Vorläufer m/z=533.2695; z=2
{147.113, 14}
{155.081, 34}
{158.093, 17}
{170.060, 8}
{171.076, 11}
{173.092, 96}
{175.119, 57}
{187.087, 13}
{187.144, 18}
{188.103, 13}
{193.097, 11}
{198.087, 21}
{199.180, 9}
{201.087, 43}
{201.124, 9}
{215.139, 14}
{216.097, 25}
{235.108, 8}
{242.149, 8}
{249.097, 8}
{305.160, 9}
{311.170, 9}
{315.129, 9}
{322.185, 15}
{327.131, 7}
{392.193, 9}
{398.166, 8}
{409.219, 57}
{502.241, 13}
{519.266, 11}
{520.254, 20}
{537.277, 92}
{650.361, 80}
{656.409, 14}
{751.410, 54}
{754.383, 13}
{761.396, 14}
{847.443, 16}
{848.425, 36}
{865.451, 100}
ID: AENTLQSFR
Certainty: 99%
Modifications: none | Theoretical neutral mass: 1064.5251 Da | Backbone bonds with an ion: 7 of 8 | Observed mass: 1064.524 Da | Termini: one end was not made by the enzyme | Residues whose order the peaks leave open: A1-E2
Interpreted peaks:
{147.113, 14} n/a
{155.081, 34} n/a
{158.093, 17} y1-NH3
{170.060, 8} n/a
{171.076, 11} n/a
{173.092, 96} a2
{175.119, 57} y1
{187.087, 13} n/a
{187.144, 18} internal TL-CO
{188.103, 13} internal NT-CO
{193.097, 11} n/a
{198.087, 21} internal NT-H2O
{199.180, 9} n/a
{201.087, 43} b2
{201.124, 9} n/a
{215.139, 14} internal TL
{216.097, 25} internal NT
{235.108, 8} internal SF
{242.149, 8} internal LQ
{249.097, 8} n/a
{305.160, 9} y2-NH3
{311.170, 9} n/a
{315.129, 9} b3
{322.185, 15} y2
{327.131, 7} n/a
{392.193, 9} y3-NH3
{398.166, 8} b4-H2O
{409.219, 57} y3
{502.241, 13} n/a
{519.266, 11} y4-H2O
{520.254, 20} y4-NH3
{537.277, 92} y4
{650.361, 80} y5
{656.409, 14} n/a
{751.410, 54} y6
{754.383, 13} n/a
{761.396, 14} n/a
{847.443, 16} y7-H2O
{848.425, 36} y7-NH3
{865.451, 100} y7

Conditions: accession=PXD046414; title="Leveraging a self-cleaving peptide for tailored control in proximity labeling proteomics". The biological source of the sample is Homo sapiens. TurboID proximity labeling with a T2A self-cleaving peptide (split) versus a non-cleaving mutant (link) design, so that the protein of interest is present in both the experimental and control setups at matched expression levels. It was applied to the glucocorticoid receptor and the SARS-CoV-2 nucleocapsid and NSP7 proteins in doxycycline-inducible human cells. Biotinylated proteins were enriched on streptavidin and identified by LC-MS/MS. The sample: material: cells; extract: streptavidin pull-down of biotinylated proteins. The proteins were cleaved with trypsin. Measured on Q Exactive HF. Fragments with a clear isotope pattern were recalculated as singly charged ions.